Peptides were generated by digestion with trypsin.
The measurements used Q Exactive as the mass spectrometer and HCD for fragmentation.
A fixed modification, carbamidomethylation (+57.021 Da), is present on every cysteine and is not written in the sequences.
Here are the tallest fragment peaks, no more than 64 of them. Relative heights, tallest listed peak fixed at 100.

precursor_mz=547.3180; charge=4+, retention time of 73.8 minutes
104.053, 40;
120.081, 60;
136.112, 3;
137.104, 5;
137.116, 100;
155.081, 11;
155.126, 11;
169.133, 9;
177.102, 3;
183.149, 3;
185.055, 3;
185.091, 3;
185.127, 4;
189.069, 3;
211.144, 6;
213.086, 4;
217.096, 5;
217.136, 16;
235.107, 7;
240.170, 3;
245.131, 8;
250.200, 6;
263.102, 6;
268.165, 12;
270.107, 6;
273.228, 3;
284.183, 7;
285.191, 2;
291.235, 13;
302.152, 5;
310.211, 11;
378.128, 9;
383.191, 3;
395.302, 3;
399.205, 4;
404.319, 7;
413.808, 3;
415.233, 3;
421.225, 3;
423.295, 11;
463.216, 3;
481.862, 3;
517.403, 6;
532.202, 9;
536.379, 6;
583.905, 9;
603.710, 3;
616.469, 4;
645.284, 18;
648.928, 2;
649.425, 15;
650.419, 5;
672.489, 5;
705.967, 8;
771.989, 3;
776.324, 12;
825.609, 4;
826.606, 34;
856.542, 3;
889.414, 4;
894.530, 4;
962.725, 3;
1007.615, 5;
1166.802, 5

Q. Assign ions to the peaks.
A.
immonium M 104.053
immonium F 120.081
y1-H2O 137.116
int. PG 155.081
y1 155.126
int. PL-CO 183.149
int. DP-CO 185.091
int. MG 189.069
int. PL 211.144
int. DP 213.086
int. LM-CO 217.136
a2 235.107
int. LM 245.131
int. LK[Label:13C(6)15N(2)] 250.200
b2 263.102
int. PGL 268.165
int. DPG 270.107
int. FK[Label:13C(6)15N(2)] 284.183
y2 291.235
int. GLM 302.152
int. PLV 310.211
b3 378.128
int. DPGL 383.191
int. PGLM 399.205
y3 404.319
y7++ 413.808
int. GLML 415.233
int. PLVL 423.295
y8++ 481.862
y4 517.403
b5 532.202
int. PLVLL 536.379
y10++ 583.905
y16+++ 603.710
y5 616.469
b6 645.284
y11++ 649.425
int. PLVLLK[Label:13C(6)15N(2)] 672.489
y12++ 705.967
b7 776.324
y7 826.606
y15++ 856.542
b8 889.414
y8 962.725
y10 1166.802

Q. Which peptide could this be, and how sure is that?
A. FDDPGLMLMGFK[Label:13C(6)15N(2)]PLVLLK[Label:13C(6)15N(2)]K[Label:13C(6)15N(2)]
Estimated confidence: 99%
Lower-ranked matches: n/a

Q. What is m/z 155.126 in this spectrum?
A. The annotation at m/z 155.126 is y1, which stands for the last residue (K), charge 1+.